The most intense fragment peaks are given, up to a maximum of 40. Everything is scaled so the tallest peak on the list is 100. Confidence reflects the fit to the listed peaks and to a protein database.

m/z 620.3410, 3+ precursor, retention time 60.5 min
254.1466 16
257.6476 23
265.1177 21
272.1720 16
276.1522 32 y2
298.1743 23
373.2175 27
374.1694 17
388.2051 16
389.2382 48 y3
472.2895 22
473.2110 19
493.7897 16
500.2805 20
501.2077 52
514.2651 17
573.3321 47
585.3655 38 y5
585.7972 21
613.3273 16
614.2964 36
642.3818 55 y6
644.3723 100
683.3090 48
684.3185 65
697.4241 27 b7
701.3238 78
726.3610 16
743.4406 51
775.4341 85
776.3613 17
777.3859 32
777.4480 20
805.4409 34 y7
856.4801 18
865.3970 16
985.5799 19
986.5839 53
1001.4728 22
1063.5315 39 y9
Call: AILATNLVEEYGPVLEK
Reliability: 0.90
PTMs: none
Chemical formula: C85H139N19O27
Calculated monoisotopic mass: 1858.0088 Da
Error: -4.1 ppm
Share of listed intensity explained: 20%
Backbone bonds with an ion: 7 of 16
Precursor neutral mass: 1858.001 Da
Specificity: one end was not made by the enzyme

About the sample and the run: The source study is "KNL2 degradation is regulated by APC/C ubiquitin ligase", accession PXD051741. The sample was taken from Arabidopsis thaliana. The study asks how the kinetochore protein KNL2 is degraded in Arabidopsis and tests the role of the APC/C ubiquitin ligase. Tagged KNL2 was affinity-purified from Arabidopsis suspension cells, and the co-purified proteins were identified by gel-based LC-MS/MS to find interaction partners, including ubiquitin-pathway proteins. Recorded for this sample: extract: IgG bead affinity purification, in-gel tryptic digest. Enzyme used for proteolysis: trypsin. The data come from maXis.